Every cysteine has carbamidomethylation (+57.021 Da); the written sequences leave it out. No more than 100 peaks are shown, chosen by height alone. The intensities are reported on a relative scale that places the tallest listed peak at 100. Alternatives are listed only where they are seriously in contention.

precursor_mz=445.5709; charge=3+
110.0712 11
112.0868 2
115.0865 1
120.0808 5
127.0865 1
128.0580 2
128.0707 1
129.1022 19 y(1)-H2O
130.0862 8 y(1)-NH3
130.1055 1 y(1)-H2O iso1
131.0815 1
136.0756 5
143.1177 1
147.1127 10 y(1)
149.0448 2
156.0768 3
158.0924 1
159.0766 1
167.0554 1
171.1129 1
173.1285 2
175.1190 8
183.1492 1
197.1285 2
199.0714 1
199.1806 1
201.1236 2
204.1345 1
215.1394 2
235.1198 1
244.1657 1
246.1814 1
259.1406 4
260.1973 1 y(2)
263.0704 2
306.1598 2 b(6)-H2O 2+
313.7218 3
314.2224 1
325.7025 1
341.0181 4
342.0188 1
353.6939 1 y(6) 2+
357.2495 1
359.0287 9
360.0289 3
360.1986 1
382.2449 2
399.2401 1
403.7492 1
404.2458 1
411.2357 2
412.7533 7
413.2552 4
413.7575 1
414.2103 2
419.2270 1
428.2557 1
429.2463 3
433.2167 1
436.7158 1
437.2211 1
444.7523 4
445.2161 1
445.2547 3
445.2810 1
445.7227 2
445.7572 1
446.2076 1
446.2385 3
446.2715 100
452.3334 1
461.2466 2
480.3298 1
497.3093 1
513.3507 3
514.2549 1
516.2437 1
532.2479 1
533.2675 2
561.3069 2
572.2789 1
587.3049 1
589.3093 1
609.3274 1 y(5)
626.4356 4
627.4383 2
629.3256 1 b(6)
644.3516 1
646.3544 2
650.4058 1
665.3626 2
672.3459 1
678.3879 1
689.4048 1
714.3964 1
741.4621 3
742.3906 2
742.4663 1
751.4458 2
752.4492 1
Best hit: KVEGTNPTTM[+15.9949]LK
Confidence: fairly high, 90%
Chemical formula: C56H99N15O20S; Precursor mass error: -0.2 ppm; Matched intensity: 14%; Bond coverage: 4 of 11; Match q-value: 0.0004; Neutral mass: 1333.691 Da; Order taken from the database: K1-N6, T8-M10

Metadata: Digestion: trypsin. Instrument: Orbitrap Exploris 480, HCD.